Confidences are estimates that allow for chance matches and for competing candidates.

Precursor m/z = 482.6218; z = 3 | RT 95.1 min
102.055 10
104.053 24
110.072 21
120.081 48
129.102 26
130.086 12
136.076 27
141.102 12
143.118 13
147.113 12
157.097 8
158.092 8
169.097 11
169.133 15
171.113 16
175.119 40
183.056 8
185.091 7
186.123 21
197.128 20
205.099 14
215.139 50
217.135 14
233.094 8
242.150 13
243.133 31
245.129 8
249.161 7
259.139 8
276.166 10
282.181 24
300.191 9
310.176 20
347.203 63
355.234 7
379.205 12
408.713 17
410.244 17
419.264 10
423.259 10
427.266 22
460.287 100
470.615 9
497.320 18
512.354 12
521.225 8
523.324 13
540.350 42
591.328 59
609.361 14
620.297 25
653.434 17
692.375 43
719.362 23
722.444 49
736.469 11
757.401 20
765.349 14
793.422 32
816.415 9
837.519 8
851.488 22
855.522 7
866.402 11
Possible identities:
* [+57.0215]-LKGAILTTMLATR (medium)
* LK[+57.0215]GAILTTMLATR (very low)
Ion assignments for the first candidate:
460.287 y4+
347.203 y3+
591.328 y5+
215.139 int. LT
692.375 y6+
540.350 b5+
175.119 y1+
793.422 y7+
282.181 b2-NH3+
104.053 Imm-M
427.266 b4+
186.123 int. KG
197.128 int. LT-H2O
410.244 b4-NH3+
653.434 b6+
171.113 b1+
217.135 int. ML-CO
205.099 int. TM-CO
242.150 int. GAI
143.118 a1+
523.324 b5-NH3+
512.354 a5+
141.102 b2-H2O++
736.469 b7-H2O+
419.264 b8-H2O++
276.166 y2+
259.139 y2-NH3+
837.519 b8-H2O+
245.129 int. ML
233.094 int. TM
158.092 y1-NH3+
355.234 int. GAIL
855.522 b8+

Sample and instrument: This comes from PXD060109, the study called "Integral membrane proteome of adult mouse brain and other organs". Biological source: Mus musculus. Sample details: genotype: wild type; material: forebrain; extract: integral membrane fraction (carbonate-extracted); time: adult. The proteins were cleaved with trypsin.